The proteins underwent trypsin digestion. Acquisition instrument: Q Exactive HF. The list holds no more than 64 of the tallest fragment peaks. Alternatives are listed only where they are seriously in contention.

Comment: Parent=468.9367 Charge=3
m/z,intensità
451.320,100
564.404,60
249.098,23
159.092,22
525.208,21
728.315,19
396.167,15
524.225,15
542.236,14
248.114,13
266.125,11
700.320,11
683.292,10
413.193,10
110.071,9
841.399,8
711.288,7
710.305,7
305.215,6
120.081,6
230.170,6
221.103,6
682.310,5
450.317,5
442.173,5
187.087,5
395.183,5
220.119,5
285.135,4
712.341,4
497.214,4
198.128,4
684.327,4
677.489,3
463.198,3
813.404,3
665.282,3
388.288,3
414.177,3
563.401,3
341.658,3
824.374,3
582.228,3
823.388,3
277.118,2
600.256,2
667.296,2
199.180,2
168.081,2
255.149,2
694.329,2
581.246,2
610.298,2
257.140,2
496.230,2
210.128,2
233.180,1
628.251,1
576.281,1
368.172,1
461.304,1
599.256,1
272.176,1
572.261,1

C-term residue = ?
Lysine (K)

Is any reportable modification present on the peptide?
Yes, as follows: a TMTpro tag on K8.

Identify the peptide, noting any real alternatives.
QHFEWLLK[TMTpro]
Confidence: 99%

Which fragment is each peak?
{"451.320": "y1", "564.404": "y2", "677.489": "y3", "266.125": "b2", "413.193": "b3", "542.236": "b4", "728.315": "b5", "841.399": "b6", "248.114": "b2-H2O", "249.098": "b2-NH3", "395.183": "b3-H2O", "396.167": "b3-NH3", "524.225": "b4-H2O", "525.208": "b4-NH3", "710.305": "b5-H2O", "711.288": "b5-NH3", "823.388": "b6-H2O", "824.374": "b6-NH3", "700.320": "a5", "813.404": "a6", "257.140": "int. HF-CO", "277.118": "int. FE", "285.135": "int. HF", "414.177": "int. HFE", "463.198": "int. FEW", "576.281": "int. FEWL", "600.256": "int. HFEW", "110.071": "immonium H", "120.081": "immonium F", "159.092": "immonium W", "305.215": "tag ion"}

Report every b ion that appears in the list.
b2, b3, b4, b5 and b6.

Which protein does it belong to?
Prolyl endopeptidase (Prep, O70196), residues 606 to 613.

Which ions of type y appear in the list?
y1, y2 and y3.